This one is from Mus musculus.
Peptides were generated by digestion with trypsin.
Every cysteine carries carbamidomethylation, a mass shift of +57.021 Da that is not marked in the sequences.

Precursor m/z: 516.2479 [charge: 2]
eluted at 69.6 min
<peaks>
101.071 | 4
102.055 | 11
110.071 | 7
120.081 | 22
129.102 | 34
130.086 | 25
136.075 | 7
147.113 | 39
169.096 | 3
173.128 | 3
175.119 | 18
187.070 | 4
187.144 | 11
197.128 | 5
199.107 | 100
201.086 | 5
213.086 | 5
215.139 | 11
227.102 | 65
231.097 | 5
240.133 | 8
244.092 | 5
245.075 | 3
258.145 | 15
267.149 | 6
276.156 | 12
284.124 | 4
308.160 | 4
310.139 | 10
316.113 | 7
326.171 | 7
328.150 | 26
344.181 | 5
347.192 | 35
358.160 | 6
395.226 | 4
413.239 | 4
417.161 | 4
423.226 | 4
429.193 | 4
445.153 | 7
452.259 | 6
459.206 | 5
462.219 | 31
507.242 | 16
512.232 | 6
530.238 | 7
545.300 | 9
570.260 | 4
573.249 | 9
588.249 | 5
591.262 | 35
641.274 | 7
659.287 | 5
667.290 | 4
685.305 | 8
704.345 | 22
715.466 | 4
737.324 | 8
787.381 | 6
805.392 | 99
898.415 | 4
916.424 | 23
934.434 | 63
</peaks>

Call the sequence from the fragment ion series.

The neutral mass of the precursor (m/z 516.2479, 2+) is 1030.481 Da.

The y series is read from the C-terminus and starts from water plus a proton (19.018):
y1 147.113: +128.095 = K
y2 276.156: +129.043 = E
y3 347.192: +71.036 = A
y4 462.219: +115.027 = D
y5 591.262: +129.043 = E
y6 704.345: +113.083 = L/I
y7 805.392: +101.047 = T
y8 934.434: +129.042 = E
Delta mass, final y ion to intact peptide (MH+): 97.05 = P

b series read N-terminus first; origin at a proton (1.007):
b2 227.102: +226.095 = a gap that may be E + P (this step gives no order)
b3 328.150: +101.048 = T
b ion 685.305: +357.155 = a gap of unknown composition
Final b -> MH+ less water: 328.17 = a gap of unknown composition

The peptide that matches is PETIEDAEK, with a calculated mass of 1030.482 Da. The ladders do not distinguish L from I.

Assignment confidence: secure, 99%
Marked peaks: 199.107 [a2+], 805.392 [y7+], 227.102 [b2+], 934.434 [y8+], 147.113 [y1+], 347.192 [y3+], 591.262 [y5+], 129.102 [y1-H2O+], 462.219 [y4+], 328.150 [b3+], 130.086 [y1-NH3+], 916.424 [y8-H2O+], 704.345 [y6+], 507.242 [prec-H2O++], 258.145 [y2-H2O+], 276.156 [y2+], 102.055 [imm E], 187.144 [TI-CO internal], 215.139 [TI internal], 310.139 [b3-H2O+], 573.249 [y5-H2O+], 685.305 [b6+], 316.113 [EDA internal], 445.153 [EDAE internal], 326.171 [ETI-H2O internal], 358.160 [IED internal], 787.381 [y7-H2O+], 231.097 [ET internal], 344.181 [ETI internal], 459.206 [y8-NH3++], 201.086 [AE internal], 197.128 [TI-H2O internal], 213.086 [ET-H2O internal], 667.290 [b6-H2O+], 187.070 [DA internal], 423.226 [b4-H2O+], 245.075 [ED internal]